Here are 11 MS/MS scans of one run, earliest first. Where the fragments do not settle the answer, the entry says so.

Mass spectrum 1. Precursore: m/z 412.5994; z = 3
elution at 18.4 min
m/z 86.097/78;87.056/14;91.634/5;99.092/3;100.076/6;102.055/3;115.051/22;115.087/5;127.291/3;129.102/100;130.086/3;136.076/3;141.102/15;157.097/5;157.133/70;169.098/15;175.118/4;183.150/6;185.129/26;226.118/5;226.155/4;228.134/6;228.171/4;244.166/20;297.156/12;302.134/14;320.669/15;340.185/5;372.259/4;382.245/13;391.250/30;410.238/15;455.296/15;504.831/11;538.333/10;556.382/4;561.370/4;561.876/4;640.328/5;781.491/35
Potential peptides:
#1 (+43.01)-ALVKPQAIKPK: 85%
Modified residues: carbamylation on the N-terminus | Theoretical neutral mass: 1234.7761 Da | Precursor error: +0.2 ppm | Explained intensity: 63% | Precursor neutral mass: 1234.776 Da
Assignments: 86.097 imm. L/I; 87.056 a1; 115.051 b1; 129.102 y1-H2O; 130.086 y1-NH3; 226.155 y2-H2O; 228.134 b2; 244.166 y2; 297.156 internal PQA; 372.259 y3; 391.250 y7++; 410.238 internal PQAI; 455.296 b4; 504.831 y9++; 538.333 internal PQAIK; 556.382 y5; 561.370 y10++; 561.876 y10++ isotope; 781.491 y7

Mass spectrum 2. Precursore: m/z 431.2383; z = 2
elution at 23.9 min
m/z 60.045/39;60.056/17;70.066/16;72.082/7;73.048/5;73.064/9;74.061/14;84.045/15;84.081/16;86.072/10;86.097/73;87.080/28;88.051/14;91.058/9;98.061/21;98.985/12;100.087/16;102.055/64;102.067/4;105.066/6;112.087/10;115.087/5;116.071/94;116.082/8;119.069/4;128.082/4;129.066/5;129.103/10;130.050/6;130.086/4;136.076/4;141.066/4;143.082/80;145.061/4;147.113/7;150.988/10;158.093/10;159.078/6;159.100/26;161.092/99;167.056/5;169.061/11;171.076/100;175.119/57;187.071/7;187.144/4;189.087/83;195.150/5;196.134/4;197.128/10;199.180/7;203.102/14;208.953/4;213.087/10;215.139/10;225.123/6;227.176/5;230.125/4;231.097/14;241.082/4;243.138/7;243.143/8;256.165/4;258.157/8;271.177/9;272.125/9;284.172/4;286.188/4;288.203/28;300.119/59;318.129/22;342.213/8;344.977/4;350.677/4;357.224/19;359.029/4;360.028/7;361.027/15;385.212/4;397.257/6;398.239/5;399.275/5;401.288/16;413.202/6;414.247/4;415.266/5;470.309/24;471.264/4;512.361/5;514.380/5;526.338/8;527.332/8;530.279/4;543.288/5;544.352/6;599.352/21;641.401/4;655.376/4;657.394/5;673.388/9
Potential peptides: unassigned
Precursor neutral mass: 860.462 Da

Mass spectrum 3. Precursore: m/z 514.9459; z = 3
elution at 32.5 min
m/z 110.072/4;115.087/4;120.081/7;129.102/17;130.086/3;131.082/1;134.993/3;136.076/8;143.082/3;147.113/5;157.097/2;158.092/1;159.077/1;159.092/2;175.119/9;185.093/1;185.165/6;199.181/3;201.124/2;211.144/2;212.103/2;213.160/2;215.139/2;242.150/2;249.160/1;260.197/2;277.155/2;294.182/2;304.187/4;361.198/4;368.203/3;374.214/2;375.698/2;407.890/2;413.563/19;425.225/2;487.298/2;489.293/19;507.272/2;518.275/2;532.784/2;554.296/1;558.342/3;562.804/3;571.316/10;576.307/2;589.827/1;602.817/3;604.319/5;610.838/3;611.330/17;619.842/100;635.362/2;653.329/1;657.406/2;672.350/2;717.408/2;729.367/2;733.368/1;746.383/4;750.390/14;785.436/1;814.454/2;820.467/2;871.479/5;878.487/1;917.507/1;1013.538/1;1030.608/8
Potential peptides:
#1 (+27.99)-YIPNRGPLDKWR: 90%
Modified residues: formylation on the N-terminus | Theoretical neutral mass: 1541.8103 Da | Precursor error: +3.6 ppm | Explained intensity: 62% | Precursor neutral mass: 1541.816 Da
Assignments: 136.076 imm. Y; 158.092 y1-NH3; 159.092 imm. W; 175.119 y1; 211.144 internal IP; 212.103 internal PN; 277.155 a2; 361.198 y2; 368.203 internal PNR; 413.563 y10+++; 425.225 internal PNRG; 489.293 y3; 562.804 y9-NH3++; 571.316 y9++; 604.319 y4; 610.838 y10-H2O++; 611.330 y10-NH3++; 619.842 y10++; 635.362 internal PNRGPL; 672.350 b5; 717.408 y5; 729.367 b6; 814.454 y6; 871.479 y7

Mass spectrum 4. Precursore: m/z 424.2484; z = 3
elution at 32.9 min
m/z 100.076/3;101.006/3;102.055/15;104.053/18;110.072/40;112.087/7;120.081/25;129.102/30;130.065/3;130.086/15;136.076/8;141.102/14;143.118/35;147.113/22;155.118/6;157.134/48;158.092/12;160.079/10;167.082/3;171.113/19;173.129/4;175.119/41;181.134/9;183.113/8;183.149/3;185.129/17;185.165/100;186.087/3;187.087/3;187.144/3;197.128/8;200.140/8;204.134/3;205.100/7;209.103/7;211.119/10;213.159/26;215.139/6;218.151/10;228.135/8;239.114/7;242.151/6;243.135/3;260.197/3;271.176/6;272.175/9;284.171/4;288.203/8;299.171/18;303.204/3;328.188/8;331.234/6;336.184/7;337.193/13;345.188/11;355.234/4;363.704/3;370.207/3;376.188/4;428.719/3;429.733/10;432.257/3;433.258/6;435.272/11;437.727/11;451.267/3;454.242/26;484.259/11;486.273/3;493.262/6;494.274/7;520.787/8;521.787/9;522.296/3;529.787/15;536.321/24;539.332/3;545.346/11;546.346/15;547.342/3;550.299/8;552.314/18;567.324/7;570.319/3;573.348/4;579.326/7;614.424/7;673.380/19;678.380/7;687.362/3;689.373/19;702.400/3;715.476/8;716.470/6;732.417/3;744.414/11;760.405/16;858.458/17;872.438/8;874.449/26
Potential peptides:
#1 IVALNAH(+15.99)TFLR: 60%
Precursor neutral mass: 1269.723 Da
Assignments: 110.072 imm. H; 112.087 imm. R-NH3; 120.081 imm. F; 158.092 y1-NH3; 175.119 y1; 185.165 a2; 213.159 b2; 271.176 y2-NH3; 288.203 y2; 299.171 internal ALN; 336.184 y5-H2O++; 345.188 y5++; 370.207 internal ALNA; 428.719 y7-H2O++; 435.272 y3; 437.727 y7++; 494.274 y8++; 520.787 y9-H2O++; 529.787 y9++; 536.321 y4; 570.319 y10-H2O++; 579.326 y10++; 689.373 y5; 760.405 y6; 874.449 y7

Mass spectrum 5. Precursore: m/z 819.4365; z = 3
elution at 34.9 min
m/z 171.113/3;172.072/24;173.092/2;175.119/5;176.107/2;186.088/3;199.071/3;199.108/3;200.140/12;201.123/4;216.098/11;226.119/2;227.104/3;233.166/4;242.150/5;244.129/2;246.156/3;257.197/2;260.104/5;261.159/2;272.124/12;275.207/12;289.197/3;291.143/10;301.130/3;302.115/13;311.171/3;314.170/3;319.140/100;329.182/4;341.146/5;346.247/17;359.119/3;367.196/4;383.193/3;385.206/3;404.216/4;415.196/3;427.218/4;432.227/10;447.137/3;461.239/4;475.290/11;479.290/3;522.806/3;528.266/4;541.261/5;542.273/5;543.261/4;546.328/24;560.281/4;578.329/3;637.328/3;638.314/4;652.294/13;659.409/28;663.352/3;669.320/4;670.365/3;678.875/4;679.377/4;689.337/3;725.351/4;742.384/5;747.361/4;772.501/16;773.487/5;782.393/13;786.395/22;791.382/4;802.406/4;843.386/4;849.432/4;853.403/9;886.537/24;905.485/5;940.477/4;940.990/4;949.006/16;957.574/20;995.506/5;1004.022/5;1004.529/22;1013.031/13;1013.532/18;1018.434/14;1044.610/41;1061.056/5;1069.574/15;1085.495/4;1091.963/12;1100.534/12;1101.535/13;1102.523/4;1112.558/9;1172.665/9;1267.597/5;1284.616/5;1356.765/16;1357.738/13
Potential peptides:
#1 NGFIQSLKD(-18.01)DPSQSANLLAEAKK: 40%
#2 NGFIQSLKDD(-18.01)PSQSANLLAEAKK: 40%
The doubt is over which residue is modified.
Precursor neutral mass: 2455.288 Da
Assignments under the best match: 172.072 b2; 186.088 internal AN; 200.140 internal AK; 201.123 internal SL; 216.098 internal QS; 226.119 internal KD(-18.01); 233.166 internal FI-CO; 242.150 internal IQ; 257.197 y2-H2O; 261.159 internal FI; 272.124 internal AEA; 275.207 y2; 291.143 a3; 301.130 b3-H2O; 302.115 b3-NH3; 311.171 internal IQS-H2O; 314.170 internal LAE; 319.140 b3; 329.182 internal IQS; 341.146 internal KD(-18.01)D; 346.247 y3; 385.206 internal LAEA; 415.196 b4-NH3; 432.227 b4; 475.290 y4; 479.290 y9++; 522.806 y10++; 542.273 b5-H2O; 543.261 b5-NH3; 546.328 y5; 560.281 b5; 578.329 y11-NH3++; 659.409 y6; 670.365 y13-NH3++; 678.875 y13++; 679.377 y13++ isotope; 742.384 b7-H2O; 772.501 y7; 886.537 y8; 905.485 y17++; 940.477 y18-NH3++; 949.006 y18++; 957.574 y9; 1004.022 y19-H2O++; 1004.529 y19-NH3++; 1013.031 y19++; 1013.532 y19++ isotope; 1044.610 y10; 1061.056 y20-NH3++; 1069.574 y20++; 1100.534 b10; 1101.535 b10 isotope; 1172.665 y11; 1267.597 b12-NH3; 1284.616 b12; 1356.765 y13

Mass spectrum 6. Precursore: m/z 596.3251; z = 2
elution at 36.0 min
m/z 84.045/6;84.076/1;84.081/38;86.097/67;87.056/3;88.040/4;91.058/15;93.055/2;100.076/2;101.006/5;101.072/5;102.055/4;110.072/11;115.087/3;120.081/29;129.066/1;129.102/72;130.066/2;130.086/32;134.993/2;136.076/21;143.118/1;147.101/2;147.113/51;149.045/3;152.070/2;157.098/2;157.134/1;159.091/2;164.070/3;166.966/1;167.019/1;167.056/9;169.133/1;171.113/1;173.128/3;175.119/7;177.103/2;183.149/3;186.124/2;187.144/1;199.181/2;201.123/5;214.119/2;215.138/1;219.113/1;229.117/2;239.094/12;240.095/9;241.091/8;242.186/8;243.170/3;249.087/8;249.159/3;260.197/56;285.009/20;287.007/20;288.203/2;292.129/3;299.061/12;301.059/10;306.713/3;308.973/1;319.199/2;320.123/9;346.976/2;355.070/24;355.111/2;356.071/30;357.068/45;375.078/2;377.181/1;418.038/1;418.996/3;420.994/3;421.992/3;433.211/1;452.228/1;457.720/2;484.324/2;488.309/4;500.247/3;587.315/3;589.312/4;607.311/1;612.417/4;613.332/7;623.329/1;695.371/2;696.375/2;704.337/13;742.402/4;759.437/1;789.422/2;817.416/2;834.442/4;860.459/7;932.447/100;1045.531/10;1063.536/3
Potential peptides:
#1 (+27.99)-YGAIRDIDLK: 85%
Modified residues: formylation on the N-terminus | Theoretical neutral mass: 1190.6295 Da | Precursor error: +5.1 ppm | Explained intensity: 57% | Precursor neutral mass: 1190.636 Da
Assignments: 84.081 imm. K-NH3; 86.097 imm. L/I; 88.040 imm. D; 101.072 internal GA-CO; 129.066 internal GA; 129.102 y1-H2O; 130.086 y1-NH3; 136.076 imm. Y; 147.113 y1; 164.070 a1; 201.123 internal DI-CO; 229.117 internal DI; 242.186 y2-H2O; 243.170 y2-NH3; 249.087 b2; 260.197 y2; 292.129 a3; 320.123 b3; 433.211 b4; 457.720 b8-H2O++; 488.309 y4; 500.247 internal RDID; 587.315 p-H2O++; 589.312 b5; 704.337 b6; 759.437 y6; 789.422 a7; 817.416 b7; 932.447 b8; 1045.531 b9

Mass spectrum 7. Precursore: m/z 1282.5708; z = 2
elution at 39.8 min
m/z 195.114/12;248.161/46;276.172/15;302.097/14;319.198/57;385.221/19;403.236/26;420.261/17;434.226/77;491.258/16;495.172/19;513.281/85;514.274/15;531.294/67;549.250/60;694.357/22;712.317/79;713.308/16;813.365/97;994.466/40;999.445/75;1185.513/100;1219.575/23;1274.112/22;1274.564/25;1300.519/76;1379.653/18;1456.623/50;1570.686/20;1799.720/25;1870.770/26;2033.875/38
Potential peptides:
#1 (+27.99)-VFKQYANDNGVDGEWTYDDATK: 90%
Modified residues: formylation on the N-terminus | Theoretical neutral mass: 2563.1139 Da | Precursor error: +5.1 ppm | Explained intensity: 86% | Precursor neutral mass: 2563.127 Da
Assignments: 248.161 y2; 276.172 internal FK; 302.097 internal DGE; 319.198 y3; 385.221 b3-H2O; 403.236 b3; 434.226 y4; 495.172 internal TYDD; 513.281 b4-H2O; 514.274 b4-NH3; 531.294 b4; 549.250 y5; 694.357 b5; 712.317 y6; 813.365 y7; 994.466 b8; 999.445 y8; 1185.513 y10; 1300.519 y11; 1456.623 y13; 1570.686 y14; 1799.720 y16; 1870.770 y17

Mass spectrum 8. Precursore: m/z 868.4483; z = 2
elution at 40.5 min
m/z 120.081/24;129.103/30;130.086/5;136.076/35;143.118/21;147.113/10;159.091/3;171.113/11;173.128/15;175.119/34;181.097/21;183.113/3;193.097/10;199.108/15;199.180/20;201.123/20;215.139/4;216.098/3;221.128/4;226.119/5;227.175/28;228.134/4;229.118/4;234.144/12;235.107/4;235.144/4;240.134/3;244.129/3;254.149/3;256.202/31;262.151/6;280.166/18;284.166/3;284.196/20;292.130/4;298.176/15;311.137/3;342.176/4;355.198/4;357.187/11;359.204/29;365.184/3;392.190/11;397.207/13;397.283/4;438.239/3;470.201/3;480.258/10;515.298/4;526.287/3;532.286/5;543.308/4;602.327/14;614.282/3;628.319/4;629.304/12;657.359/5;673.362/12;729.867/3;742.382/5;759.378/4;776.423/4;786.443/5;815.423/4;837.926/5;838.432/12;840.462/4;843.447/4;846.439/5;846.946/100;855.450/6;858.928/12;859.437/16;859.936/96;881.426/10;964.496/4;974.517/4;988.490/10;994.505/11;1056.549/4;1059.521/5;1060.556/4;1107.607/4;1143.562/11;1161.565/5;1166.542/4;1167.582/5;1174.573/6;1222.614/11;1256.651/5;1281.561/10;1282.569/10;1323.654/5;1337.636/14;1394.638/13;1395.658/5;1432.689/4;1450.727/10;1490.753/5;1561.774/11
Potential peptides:
#1 (+43.01)-VTNRDIIC(+57.02)QIAYAR: 75%
Precursor neutral mass: 1734.882 Da
Assignments: 136.076 imm. Y; 175.119 y1; 226.119 b2-H2O; 244.129 b2; 392.190 y3-NH3; 480.258 y4; 629.304 b5; 742.382 b6; 838.432 b7-NH3; 859.437 p-H2O++; 859.936 p-NH3++; 881.426 y7; 994.505 y8; 1107.607 y9; 1143.562 b9; 1222.614 y10; 1256.651 b10; 1490.753 b12; 1561.774 b13

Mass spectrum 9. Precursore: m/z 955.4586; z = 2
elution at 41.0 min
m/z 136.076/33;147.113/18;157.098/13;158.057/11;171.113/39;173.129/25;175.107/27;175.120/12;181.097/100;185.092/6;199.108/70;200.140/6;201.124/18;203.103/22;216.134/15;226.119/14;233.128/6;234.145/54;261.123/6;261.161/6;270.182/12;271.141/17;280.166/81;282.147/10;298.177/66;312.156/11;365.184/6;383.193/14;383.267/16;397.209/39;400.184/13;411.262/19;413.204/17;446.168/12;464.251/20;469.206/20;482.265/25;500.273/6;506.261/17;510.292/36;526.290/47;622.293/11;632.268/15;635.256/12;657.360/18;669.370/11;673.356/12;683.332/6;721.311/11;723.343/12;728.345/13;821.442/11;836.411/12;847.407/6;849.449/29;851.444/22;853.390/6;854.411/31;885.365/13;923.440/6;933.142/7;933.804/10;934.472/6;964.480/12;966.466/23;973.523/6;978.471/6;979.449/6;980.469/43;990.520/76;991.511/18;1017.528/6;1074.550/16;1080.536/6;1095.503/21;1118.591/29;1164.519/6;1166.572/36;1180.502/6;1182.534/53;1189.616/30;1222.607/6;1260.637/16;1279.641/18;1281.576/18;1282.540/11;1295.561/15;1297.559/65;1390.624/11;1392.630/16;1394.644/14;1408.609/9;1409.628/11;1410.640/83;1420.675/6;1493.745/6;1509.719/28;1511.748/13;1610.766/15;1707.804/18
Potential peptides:
#1 (+43.01)-NLESYAAQPHSFVFTR: 35%
Precursor neutral mass: 1908.903 Da
Assignments: 136.076 imm. Y; 158.057 b1; 175.120 y1; 271.141 b2; 400.184 b3; 469.206 b4-H2O; 632.268 b5-H2O; 669.370 y5; 721.311 b6; 990.520 y8; 1118.591 y9; 1189.616 y10

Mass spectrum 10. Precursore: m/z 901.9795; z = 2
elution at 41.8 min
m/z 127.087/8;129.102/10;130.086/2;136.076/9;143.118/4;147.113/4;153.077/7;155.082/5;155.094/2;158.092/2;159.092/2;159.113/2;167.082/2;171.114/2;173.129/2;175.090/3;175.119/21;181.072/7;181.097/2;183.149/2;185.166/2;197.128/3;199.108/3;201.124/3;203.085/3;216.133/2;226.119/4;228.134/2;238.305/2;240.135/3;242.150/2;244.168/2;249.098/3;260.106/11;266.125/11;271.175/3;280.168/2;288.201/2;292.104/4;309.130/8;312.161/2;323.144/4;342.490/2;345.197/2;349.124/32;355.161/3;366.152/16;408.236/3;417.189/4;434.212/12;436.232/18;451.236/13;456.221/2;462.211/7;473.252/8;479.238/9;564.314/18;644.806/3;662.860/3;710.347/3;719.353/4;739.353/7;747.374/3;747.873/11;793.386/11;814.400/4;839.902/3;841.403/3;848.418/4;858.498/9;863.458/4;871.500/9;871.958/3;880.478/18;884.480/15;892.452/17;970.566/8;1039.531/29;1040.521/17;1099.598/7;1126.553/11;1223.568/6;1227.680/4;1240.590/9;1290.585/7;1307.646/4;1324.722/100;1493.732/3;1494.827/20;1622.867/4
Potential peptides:
#1 (+43.01)-HQGLPQEVLNENLLR: 90%
Modified residues: carbamylation on the N-terminus | Theoretical neutral mass: 1801.9435 Da | Precursor error: +0.5 ppm | Explained intensity: 40% | Precursor neutral mass: 1801.944 Da
Assignments: 153.077 a1; 158.092 y1-NH3; 175.119 y1; 181.072 b1; 271.175 y2-NH3; 288.201 y2; 292.104 b2-NH3; 309.130 b2; 349.124 b3-NH3; 355.161 internal PQE; 366.152 b3; 462.211 b4-NH3; 479.238 b4; 644.806 b11++; 662.860 y11++; 871.500 y7; 970.566 y8; 1099.598 y9; 1227.680 y10; 1324.722 y11; 1494.827 y13; 1622.867 y14

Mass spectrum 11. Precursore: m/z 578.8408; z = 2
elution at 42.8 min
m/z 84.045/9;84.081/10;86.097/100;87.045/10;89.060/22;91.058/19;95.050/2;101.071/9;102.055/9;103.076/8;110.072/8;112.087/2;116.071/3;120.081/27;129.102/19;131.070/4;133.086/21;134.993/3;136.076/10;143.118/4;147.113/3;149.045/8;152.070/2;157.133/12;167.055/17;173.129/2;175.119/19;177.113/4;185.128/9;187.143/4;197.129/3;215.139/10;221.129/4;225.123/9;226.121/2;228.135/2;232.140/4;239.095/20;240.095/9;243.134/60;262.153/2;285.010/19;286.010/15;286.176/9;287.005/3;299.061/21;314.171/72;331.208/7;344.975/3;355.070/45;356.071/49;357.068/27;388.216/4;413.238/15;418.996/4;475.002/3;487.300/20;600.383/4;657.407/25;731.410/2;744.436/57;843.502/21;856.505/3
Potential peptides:
#1 (+27.99)-TLAVSGLGVVGR: 85%
Modified residues: formylation on the N-terminus | Theoretical neutral mass: 1155.6612 Da | Precursor error: +5.1 ppm | Explained intensity: 50% | Precursor neutral mass: 1155.667 Da
Assignments: 86.097 imm. L/I; 102.055 a1; 112.087 imm. R-NH3; 157.133 internal LA-CO; 175.119 y1; 185.128 internal LA; 215.139 a2; 225.123 b2-H2O; 228.135 internal GLG; 232.140 y2; 243.134 b2; 286.176 a3; 314.171 b3; 331.208 y3; 413.238 b4; 487.300 y5; 600.383 y6; 657.407 y7; 744.436 y8; 843.502 y9

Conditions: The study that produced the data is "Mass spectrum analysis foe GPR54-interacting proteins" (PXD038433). Organism(s): Mus musculus. Proteolysis: trypsin. These are HCD spectra acquired on Q Exactive.